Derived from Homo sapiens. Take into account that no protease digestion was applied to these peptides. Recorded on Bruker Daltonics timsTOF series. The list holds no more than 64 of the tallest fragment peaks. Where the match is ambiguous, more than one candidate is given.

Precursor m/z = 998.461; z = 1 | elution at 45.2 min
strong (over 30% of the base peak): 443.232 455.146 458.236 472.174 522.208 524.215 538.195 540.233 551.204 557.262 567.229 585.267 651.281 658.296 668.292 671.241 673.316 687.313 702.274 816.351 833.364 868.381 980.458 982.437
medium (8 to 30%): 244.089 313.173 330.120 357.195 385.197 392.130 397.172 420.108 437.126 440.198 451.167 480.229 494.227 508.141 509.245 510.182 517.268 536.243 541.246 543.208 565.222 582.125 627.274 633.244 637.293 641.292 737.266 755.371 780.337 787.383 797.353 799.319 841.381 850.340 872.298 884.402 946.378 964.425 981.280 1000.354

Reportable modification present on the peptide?
No modification to report.

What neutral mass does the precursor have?
The neutral mass is 997.454 Da, from (m/z − 1.00728) × 1.

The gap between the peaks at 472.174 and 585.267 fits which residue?
Between the peaks lies a gap of 113.093, matching leucine or isoleucine (L/I), for which the residue mass is 113.084.

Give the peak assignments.
244.089 (b2), 455.146 (b5-NH3), 472.174 (b5), 557.262 (a6), 567.229 (b6-H2O), 585.267 (b6), 668.292 (b7-H2O), 755.371 (y7), 816.351 (b8-NH3), 833.364 (b8), 884.402 (y8), 980.458 (precursor-H2O)

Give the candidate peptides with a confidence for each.
NENGGITFF
Est. probability: 99%

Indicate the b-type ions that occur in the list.
b2, b5, b6 and b8.

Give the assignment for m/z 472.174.
That's b5 at m/z 472.174, in other words the first 5 residues (NENGG), charge 1+.

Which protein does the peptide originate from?
Retinoblastoma-like protein 2 (RBL2, Q08999), residues 752 to 760.

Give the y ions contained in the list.
y7 and y8.